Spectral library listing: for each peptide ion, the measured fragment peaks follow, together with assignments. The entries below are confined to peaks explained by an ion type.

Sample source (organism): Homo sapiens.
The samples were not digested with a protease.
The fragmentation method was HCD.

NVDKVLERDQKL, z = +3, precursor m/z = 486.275
pic 101.071 / 4 [imm. Q]; pic 102.055 / 4 [imm. E]; pic 132.102 / 14 [y1]; pic 186.124 / 100 [a2]; pic 214.118 / 13 [b2]; pic 243.172 / 4 [y2-17];
pic 260.197 / 12 [y2]; pic 312.119 / 4 [b3-17]; pic 329.147 / 4 [b3]; pic 343.197 / 12 [internal VDK]; pic 370.245 / 5 [y3-18]; pic 371.228 / 6 [y3-17];
pic 451.262 / 4 [y7^2]; pic 500.794 / 8 [y8^2]; pic 514.267 / 8 [internal LERD]; pic 528.293 / 7 [internal RDQK]; pic 539.289 / 4 [b5-17]; pic 556.318 / 8 [b5];
pic 564.844 / 9 [y9^2]; pic 613.849 / 9 [y10-17^2]; pic 622.355 / 11 [y10^2]; pic 659.386 / 8 [y5]; pic 770.411 / 27 [y6-18]; pic 788.426 / 29 [y6];
pic 884.493 / 4 [y7-17]; pic 901.510 / 53 [y7]; pic 1000.577 / 36 [y8]
Certainty: confident

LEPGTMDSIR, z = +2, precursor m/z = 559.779
pic 102.055 / 10 [imm. E]; pic 104.053 / 3 [imm. M]; pic 127.087 / 7 [internal PG-28]; pic 155.082 / 23 [internal PG]; pic 175.119 / 15 [y1]; pic 215.139 / 49 [a2];
pic 243.134 / 17 [b2]; pic 256.130 / 13 [internal PGT]; pic 288.203 / 5 [y2]; pic 375.236 / 23 [y3]; pic 381.188 / 7 [y7-18^2]; pic 429.711 / 15 [y8-18^2];
pic 438.716 / 28 [y8^2]; pic 490.262 / 21 [y4]; pic 502.198 / 7 [internal PGTMD]; pic 589.233 / 5 [internal PGTMDS]; pic 621.304 / 24 [y5]; pic 722.350 / 31 [y6];
pic 761.356 / 14 [y7-18]; pic 779.371 / 100 [y7]; pic 858.422 / 4 [y8-18]; pic 876.425 / 84 [y8]
Certainty: confident